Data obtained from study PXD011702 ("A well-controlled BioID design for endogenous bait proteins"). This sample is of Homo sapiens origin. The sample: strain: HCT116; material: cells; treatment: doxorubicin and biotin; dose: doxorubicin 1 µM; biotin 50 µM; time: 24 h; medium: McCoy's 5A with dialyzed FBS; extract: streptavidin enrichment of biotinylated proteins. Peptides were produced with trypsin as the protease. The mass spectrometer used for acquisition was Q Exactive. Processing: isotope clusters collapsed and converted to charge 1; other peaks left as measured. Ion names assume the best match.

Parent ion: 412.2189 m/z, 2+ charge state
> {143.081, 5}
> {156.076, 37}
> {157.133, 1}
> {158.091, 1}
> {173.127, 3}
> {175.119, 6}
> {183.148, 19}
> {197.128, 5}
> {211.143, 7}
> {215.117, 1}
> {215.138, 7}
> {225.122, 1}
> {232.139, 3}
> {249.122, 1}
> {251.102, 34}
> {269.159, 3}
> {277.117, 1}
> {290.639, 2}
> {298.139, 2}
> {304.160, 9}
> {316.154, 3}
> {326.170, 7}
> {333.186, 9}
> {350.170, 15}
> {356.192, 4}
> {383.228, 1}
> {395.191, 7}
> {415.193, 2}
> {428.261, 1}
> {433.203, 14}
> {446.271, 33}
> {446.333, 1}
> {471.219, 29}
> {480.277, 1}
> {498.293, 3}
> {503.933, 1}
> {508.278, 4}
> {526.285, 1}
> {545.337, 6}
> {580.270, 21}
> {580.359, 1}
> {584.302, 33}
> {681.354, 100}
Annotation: b2 143.081 | y1 156.076 | PL-CO internal 183.148 | PL internal 211.143 | y2 269.159 | PLD internal 326.170 | y3 356.192 | y4 471.219 | PLDSI internal 526.285 | y5 584.302 | y6 681.354
Putative peptide: AAPLDSIH (0.99)
Modifications: none | Calculated monoisotopic mass: 822.4236 Da | Precursor error: -0.4 ppm | Share of listed intensity explained: 54% | Cleavages seen: 6 of 7 | Source protein: Fatty acid synthase (FASN, P49327) | Location: 2276-2283 | Species: Homo sapiens | Residues the ladder does not order: none